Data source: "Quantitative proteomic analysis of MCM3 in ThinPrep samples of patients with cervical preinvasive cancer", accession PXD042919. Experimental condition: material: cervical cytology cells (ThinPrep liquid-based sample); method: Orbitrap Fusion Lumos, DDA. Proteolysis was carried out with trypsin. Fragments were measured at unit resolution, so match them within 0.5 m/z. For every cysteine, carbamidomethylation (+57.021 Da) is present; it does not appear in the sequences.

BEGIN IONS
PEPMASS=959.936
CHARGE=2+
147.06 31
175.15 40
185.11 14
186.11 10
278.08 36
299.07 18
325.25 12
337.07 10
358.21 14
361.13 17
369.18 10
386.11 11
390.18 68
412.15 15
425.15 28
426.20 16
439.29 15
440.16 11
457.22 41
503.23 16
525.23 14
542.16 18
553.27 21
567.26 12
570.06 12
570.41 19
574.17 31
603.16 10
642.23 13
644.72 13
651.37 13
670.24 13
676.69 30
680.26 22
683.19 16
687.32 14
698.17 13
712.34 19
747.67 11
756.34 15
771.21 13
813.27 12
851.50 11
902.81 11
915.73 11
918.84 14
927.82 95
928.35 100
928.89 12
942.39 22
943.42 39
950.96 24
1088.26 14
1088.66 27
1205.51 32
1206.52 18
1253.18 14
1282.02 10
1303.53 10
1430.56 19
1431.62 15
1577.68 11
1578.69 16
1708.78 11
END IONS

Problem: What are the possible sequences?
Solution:
* LAEQAERYEDM(+15.99)AAFMK (confidence 99%)

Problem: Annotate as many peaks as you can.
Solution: 147.06 y1, 185.11 b2, 278.08 y2, 425.15 y3 or b4-NH3, 567.26 y5, 642.23 b6, 712.34 b12 2+, 943.42 b8-H2O, 950.96 prec-H2O 2+, 1205.51 b10, 1206.52 b10 isotope

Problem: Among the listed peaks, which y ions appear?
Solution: y1, y2 and y5.

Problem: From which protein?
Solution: 14-3-3 protein sigma (SFN, P31947), residues 12 to 27.